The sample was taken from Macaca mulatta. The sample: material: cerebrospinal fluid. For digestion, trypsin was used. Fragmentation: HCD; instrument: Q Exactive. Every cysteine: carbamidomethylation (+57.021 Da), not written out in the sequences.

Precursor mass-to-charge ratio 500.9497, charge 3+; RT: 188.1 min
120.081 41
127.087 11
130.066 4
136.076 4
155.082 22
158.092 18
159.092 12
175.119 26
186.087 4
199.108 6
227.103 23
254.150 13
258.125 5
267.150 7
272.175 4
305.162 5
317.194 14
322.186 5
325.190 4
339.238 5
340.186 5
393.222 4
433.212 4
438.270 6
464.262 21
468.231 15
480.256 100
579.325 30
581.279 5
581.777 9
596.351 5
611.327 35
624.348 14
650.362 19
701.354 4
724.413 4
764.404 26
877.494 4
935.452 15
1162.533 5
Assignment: GPVLAWINAVSAFR, very high
Modified residues: none
Elemental formula: C71H109N19O17
Monoisotopic mass: 1499.8249 Da
Intensity explained: 65%
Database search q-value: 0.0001
Residues whose order the peaks leave open: G1-P2, L4-A5
Ions assigned: {"120.081": "immonium F", "127.087": "a2", "155.082": "b2", "158.092": "y1-NH3", "159.092": "immonium W", "175.119": "y1", "186.087": "internal NA", "254.150": "b3", "258.125": "internal AW", "305.162": "y2-NH3", "322.186": "y2", "393.222": "y3", "438.270": "b5", "480.256": "y4", "579.325": "y5", "596.351": "a6", "624.348": "b6", "650.362": "y6", "764.404": "y7", "877.494": "y8"}